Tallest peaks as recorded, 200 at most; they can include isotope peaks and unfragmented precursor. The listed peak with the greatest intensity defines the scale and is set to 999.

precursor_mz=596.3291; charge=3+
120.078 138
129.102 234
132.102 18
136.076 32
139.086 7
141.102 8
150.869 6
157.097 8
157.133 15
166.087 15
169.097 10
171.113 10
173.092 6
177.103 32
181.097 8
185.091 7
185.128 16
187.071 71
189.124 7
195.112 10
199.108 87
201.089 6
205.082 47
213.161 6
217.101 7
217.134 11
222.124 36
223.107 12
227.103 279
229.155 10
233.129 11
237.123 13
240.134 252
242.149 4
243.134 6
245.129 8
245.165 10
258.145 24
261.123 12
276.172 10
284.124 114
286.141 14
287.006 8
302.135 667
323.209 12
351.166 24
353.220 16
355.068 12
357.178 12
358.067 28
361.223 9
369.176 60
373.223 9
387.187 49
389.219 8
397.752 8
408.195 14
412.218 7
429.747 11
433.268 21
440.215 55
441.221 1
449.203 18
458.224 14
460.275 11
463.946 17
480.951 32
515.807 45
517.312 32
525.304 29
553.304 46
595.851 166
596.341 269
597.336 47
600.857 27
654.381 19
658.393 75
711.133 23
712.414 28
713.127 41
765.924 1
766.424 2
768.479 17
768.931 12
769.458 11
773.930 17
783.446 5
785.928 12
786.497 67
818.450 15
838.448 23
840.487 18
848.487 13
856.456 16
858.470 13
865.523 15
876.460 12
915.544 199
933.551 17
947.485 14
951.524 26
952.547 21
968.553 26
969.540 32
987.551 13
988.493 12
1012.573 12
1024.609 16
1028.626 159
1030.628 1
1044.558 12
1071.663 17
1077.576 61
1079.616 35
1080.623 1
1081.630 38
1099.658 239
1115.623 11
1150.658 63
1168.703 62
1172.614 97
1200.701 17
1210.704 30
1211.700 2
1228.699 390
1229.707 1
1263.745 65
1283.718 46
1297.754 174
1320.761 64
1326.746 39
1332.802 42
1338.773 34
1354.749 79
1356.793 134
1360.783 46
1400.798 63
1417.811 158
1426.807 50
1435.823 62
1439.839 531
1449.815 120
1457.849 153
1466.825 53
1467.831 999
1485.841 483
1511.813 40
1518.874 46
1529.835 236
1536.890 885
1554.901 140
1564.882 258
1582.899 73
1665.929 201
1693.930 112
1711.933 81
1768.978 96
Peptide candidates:
1. EKEAIERLKALGFPEG (prob. 99%)
Formula: C80H131N21O25
Matched intensity: 44%
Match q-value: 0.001
Neutral mass: 1785.965 Da
Order not fixed by the main ion series: E1-K2, I5-R7, K9-G12
Fragment assignments: y2 = 205.082, y3 = 302.135, y4 = 449.203, y13 = 1400.798, y14 = 1529.835, b2 = 258.145, b3 = 387.187, b4 = 458.224, b7 = 856.456, b8 = 969.540, b12 = 1338.773, b13 = 1485.841, b14 = 1582.899, b15 = 1711.933, y2-H2O = 187.071, y3-H2O = 284.124, y14-H2O = 1511.813, b2-H2O = 240.134, b3-H2O = 369.176, b3-H2O++ = 185.091, b4-H2O = 440.215, b7-H2O = 838.448, b8-H2O = 951.524, b9-H2O = 1079.616, b10-H2O = 1150.658, b11-H2O = 1263.745, b12-H2O = 1320.761, b13-H2O = 1467.831, b14-H2O = 1564.882, b15-H2O = 1693.930, a13 = 1457.849, a14 = 1554.901, internal AI-CO = 157.133, internal LG = 171.113, internal EA-CO = 173.092, internal AI = 185.128, internal PE-CO = 199.108, internal EA = 201.089, internal FP-CO = 217.134, internal PE = 227.103, internal ALG = 242.149, internal IE = 243.134, internal FP = 245.129, internal ALGF = 389.219, b4-H2O isotope = 441.221, b9-H2O isotope = 1080.623

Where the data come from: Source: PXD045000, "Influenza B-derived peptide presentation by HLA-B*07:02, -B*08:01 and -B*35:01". The sample is from Homo sapiens. Recorded for this sample: strain: C1R.B*07:02; material: B-lymphoblastoid cells; genotype: transfected with HLA-B*07:02; treatment: uninfected; extract: HLA class I peptides immunopurified with W6/32 antibody; fraction: pool 3. A protease was not used on the sample before the peptides were measured. The instrument used was Q Exactive.